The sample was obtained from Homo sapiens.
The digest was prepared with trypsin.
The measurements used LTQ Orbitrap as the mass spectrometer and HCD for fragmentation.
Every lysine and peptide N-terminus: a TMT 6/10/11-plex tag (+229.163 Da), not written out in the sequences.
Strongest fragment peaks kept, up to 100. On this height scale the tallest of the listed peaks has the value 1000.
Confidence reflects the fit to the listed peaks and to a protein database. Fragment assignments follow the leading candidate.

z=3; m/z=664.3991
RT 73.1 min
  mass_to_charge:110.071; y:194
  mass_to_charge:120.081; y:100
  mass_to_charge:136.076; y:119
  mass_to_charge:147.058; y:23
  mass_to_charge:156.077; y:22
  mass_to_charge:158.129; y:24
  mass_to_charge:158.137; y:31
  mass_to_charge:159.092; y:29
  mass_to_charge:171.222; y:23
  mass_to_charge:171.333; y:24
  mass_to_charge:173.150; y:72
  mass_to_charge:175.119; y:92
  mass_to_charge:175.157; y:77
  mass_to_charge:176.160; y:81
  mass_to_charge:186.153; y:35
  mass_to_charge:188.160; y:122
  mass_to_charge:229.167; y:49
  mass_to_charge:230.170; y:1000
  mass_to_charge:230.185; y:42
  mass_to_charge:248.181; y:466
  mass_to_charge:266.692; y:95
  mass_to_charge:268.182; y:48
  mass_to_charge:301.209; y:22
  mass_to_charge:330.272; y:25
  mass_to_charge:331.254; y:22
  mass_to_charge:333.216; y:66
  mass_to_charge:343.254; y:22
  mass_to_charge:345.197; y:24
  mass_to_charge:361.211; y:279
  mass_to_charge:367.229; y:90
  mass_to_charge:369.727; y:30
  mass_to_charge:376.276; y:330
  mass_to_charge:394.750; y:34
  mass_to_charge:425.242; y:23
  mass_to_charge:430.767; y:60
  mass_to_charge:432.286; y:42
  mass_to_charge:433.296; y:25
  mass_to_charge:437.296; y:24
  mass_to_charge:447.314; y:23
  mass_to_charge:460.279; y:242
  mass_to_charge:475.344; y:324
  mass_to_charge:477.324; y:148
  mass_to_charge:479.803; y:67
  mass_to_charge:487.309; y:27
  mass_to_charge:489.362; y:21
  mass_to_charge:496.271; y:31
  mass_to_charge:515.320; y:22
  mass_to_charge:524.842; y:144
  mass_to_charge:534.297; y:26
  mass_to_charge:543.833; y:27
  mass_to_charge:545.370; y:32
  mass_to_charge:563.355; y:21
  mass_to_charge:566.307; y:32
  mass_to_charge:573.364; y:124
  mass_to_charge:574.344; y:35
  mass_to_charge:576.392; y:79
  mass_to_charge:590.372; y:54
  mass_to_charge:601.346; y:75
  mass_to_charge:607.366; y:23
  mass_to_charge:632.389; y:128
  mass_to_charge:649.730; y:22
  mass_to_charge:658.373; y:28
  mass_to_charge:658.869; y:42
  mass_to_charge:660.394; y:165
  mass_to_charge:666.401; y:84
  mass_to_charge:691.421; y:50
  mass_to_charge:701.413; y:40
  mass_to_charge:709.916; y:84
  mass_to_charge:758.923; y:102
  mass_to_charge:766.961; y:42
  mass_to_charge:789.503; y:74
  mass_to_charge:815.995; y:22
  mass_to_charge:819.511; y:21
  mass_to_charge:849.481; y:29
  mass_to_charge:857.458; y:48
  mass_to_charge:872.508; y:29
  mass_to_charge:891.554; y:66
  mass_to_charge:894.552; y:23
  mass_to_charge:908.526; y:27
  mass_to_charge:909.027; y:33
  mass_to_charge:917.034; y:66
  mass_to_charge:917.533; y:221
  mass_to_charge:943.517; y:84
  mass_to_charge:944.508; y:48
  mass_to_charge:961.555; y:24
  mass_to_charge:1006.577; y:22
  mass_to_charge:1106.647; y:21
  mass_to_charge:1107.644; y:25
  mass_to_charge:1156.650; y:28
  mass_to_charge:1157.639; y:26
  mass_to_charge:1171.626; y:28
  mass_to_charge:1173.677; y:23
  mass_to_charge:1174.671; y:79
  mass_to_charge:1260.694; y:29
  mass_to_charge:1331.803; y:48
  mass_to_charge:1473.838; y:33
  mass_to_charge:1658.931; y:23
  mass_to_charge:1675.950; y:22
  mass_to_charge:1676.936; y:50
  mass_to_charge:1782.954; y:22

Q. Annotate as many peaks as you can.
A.
230.170 → cleaved tag
333.216 → a(1)
361.211 → b(1)
376.276 → y(1)
432.286 → a(2)
460.279 → b(2)
475.344 → y(2)
524.842 → y(5)²⁺
545.370 → a(3)
573.364 → b(3)
574.344 → int DKT
590.372 → y(3)
660.394 → b(4)
666.401 → y(8)²⁺
691.421 → y(4)
701.413 → b(9)²⁺
709.916 → y(9)²⁺
758.923 → b(10)²⁺
815.995 → y(11)²⁺
857.458 → int PADKTN[Deamidated]
943.517 → b(7)
1331.803 → y(8)

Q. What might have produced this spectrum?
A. MVLSPADKTN[Deamidated]VK [0.99]